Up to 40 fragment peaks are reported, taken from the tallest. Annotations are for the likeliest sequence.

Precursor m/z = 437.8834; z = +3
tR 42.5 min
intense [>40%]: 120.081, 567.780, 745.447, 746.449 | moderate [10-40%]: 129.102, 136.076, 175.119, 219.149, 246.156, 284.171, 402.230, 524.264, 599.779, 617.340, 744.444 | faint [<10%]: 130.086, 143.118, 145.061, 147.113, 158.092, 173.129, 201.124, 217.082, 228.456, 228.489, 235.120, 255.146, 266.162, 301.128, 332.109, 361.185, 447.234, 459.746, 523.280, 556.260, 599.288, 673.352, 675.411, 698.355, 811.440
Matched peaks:
m/z 120.081: imm(F)
m/z 567.780: y9-CH4SO^2+
m/z 175.119: y1
m/z 599.779: y9^2+
m/z 524.264: y8-CH4SO^2+
m/z 173.129: a2
m/z 201.124: b2
m/z 158.092: y1-NH3
m/z 556.260: y8^2+
Candidate: LSEDLM(+15.99)EFRR
Match confidence: 0.90
Modified residues: oxidation on M6 | Calculated monoisotopic mass: 1310.6289 Da | Precursor error: -0.4 ppm | Share of listed intensity explained: 28% | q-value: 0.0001 | Protein match: E3 ubiquitin-protein ligase TRAF7 (TRAF7, Q6Q0C0) | Residues the ladder does not order: E3-R9

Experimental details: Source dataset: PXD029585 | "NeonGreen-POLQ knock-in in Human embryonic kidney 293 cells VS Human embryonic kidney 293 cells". Organism(s): Homo sapiens. Enzyme: trypsin. Acquisition details: instrument Orbitrap Exploris 480, fragmentation HCD.